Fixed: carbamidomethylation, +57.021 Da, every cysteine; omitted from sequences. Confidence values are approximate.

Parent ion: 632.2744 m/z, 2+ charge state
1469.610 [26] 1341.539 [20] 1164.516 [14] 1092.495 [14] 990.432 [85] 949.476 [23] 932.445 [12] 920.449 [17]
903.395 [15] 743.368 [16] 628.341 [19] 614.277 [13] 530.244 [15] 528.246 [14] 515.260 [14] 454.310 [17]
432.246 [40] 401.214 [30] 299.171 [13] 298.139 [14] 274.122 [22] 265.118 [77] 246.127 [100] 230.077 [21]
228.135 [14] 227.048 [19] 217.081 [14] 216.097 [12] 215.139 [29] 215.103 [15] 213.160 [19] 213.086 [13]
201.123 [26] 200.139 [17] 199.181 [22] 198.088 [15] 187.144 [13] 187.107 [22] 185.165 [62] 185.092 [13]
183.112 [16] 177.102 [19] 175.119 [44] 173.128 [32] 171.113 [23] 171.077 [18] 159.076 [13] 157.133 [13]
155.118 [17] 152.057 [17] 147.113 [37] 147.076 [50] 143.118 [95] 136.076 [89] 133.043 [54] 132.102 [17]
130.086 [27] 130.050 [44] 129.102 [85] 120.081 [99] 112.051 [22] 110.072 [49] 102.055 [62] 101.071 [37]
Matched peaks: [(175.119, "y1"), (401.214, "y3"), (515.260, "y4"), (628.341, "y5"), (743.368, "y6"), (903.395, "y7"), (990.432, "y8"), (274.122, "b2"), (133.043, "a1"), (246.127, "a2"), (102.055, "Imm-E")]
Candidate: CLSCDLNPER
Certainty: very strong, 99%
Other candidates: -
Mass error: -3.3 ppm
Share of listed intensity explained: 24%
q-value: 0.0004
Source protein: Dipeptidyl peptidase 4 (Dpp4, P28843)
Organism: Mus musculus
Neutral mass: 1262.534 Da
Order not fixed by the main ion series: C1-L2, P8-E9

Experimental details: Sample species: Mus musculus. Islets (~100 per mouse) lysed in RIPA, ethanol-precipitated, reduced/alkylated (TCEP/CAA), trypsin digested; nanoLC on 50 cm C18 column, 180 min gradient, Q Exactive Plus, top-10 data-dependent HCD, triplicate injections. Conditions of this sample: strain: NOD; material: pancreatic islets. The proteins underwent trypsin digestion. Where isotope peaks gave a fragment's charge, it was converted to its singly charged m/z.